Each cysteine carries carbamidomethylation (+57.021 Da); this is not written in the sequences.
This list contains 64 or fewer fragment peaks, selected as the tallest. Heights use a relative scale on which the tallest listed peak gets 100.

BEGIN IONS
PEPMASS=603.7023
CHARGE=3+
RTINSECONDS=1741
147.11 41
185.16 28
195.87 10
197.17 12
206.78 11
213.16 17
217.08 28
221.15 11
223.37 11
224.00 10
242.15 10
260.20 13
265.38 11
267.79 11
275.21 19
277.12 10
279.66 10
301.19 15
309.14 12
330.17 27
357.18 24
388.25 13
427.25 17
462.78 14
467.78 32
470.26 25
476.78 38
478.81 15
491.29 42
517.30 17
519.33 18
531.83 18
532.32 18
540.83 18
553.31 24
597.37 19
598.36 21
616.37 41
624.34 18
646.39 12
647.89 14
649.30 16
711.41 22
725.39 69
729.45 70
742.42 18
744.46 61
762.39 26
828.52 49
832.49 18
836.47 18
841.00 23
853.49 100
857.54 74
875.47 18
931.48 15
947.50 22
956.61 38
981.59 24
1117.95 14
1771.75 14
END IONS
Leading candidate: KLARPDATKVIVEQIK - 0.99
Modifications: none | Molecular formula: C81H145N23O23 | Monoisotopic mass: 1808.0884 Da | Matched intensity: 49% | Bond coverage: 9 of 15 | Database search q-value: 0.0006 | Source protein: UDP-N-acetylglucosamine--N-acetylmuramyl-(pentapeptide) pyrophosphoryl-undecaprenol N-acetylglucosamine transferase (murG, A5FIY3) | Organism: Flavobacterium johnsoniae | Measured neutral mass: 1808.085 Da
Fragment ions: y1 at 147.11; VI-28 internal at 185.16; VI internal at 213.16; QI internal at 242.15; y2 at 260.20; ATK internal at 301.19; VEQ internal at 357.18; y3 at 388.25; b8^2+ at 427.25; IVEQ internal at 470.26; y8^2+ at 478.81; b9^2+ at 491.29; y4 at 517.30; b10-18^2+ at 531.83; b10-18^2+ isotope at 532.32; b10^2+ at 540.83; b11^2+ at 597.37; y5 at 616.37; y6 at 729.45; y7 at 828.52; y15-17^2+ at 832.49; b8-17 at 836.47; y15^2+ at 841.00; b8 at 853.49; y8 at 956.61; b9 at 981.59

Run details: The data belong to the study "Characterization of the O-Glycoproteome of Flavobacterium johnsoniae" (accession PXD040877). The sample derives from Flavobacterium johnsoniae UW101. Sample details: strain: UW101; extract: SDS-PAGE gel bands, trypsin digest. The protease used was trypsin. Analysis was carried out on Orbitrap Fusion Lumos.